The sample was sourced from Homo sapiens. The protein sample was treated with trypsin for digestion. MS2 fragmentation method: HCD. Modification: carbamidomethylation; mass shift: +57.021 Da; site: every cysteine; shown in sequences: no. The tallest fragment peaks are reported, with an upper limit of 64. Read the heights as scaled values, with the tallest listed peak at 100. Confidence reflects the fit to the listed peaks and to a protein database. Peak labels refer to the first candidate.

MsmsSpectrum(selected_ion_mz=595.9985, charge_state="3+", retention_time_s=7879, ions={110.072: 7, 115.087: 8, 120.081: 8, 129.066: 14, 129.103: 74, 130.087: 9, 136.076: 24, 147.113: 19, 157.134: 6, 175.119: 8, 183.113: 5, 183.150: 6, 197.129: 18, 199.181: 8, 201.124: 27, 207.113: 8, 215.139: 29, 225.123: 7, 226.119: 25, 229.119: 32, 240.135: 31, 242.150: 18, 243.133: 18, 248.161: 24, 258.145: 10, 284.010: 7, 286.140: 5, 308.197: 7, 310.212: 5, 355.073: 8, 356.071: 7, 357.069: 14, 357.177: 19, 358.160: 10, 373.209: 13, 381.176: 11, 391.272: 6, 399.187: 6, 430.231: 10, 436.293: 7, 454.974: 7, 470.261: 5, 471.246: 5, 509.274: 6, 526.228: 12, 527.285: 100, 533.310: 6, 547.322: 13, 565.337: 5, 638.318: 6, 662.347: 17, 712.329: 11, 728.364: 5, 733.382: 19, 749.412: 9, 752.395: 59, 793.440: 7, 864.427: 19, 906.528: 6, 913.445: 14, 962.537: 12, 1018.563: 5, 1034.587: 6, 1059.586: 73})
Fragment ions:
mz,ion
527.285,y5
129.103,y1-H2O
1059.586,y10
752.395,y7
357.177,b4
147.113,y1
242.150,b3
129.066,b2
373.209,y3
962.537,y9
381.176,internal PGPE
258.145,y2-H2O
358.160,internal DLE
430.231,y4
130.087,y1-NH3
308.197,internal PPL
436.293,internal KPPL
533.310,internal PPLPQ
1034.587,b10
509.274,y5-H2O
638.318,y6-NH3
470.261,b5
471.246,internal LDLE
Best candidate: GALDLEKPPLPQPGPEK (confidence 99%)
Mods: none | Calculated mass: 1784.9672 Da | Explained intensity: 50% | Species: Homo sapiens | Observed mass: 1784.974 Da | Order taken from the database: G1-A2, E6-K7, P9-L10, P11-Q12, P15-E16